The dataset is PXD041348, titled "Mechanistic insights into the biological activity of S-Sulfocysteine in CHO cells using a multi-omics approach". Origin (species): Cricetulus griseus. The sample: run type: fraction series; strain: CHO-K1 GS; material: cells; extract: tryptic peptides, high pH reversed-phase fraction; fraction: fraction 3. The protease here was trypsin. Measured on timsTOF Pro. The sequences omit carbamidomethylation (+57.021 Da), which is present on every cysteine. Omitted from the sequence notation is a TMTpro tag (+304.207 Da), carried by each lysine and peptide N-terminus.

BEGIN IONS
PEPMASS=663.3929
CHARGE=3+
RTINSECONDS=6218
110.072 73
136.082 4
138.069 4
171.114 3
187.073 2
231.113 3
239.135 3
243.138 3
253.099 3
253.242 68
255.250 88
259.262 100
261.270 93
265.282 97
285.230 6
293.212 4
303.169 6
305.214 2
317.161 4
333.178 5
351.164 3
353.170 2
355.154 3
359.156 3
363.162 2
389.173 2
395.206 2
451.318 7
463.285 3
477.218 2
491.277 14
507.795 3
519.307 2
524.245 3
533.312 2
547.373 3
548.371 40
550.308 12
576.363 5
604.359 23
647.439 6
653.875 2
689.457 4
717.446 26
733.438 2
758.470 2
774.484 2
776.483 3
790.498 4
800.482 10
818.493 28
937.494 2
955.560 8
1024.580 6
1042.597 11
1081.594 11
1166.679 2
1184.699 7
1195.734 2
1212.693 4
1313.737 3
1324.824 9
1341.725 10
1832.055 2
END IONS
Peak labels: 110.072 -> immonium H; 305.214 -> whole tag; 395.206 -> internal HSGL; 451.318 -> y1; 463.285 -> a2; 491.277 -> b2; 548.371 -> y2; 550.308 -> b8++; 576.363 -> a3; 604.359 -> b3; 647.439 -> y3; 717.446 -> b4; 758.470 -> y4-H2O; 776.483 -> y4; 790.498 -> a5; 800.482 -> b5-H2O; 818.493 -> b5; 955.560 -> b6; 1024.580 -> b7-H2O; 1042.597 -> b7; 1081.594 -> b8-H2O; 1184.699 -> a9; 1212.693 -> b9; 1313.737 -> a10; 1341.725 -> b10
Best hit: GELLTHSGLEVPK
Posterior probability: 0.99
Mods: only the fixed ones | Molecular formula: C77[13C]14H152N18[15N]4O26 | Mass error: -1.5 ppm | Matched intensity: 37% | Cleavages seen: 11 of 12 | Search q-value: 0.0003 | Protein: SPRY domain-containing protein 4 (Spryd4, G3HRN5) | Location: 193-205 | Precursor neutral mass: 1987.157 Da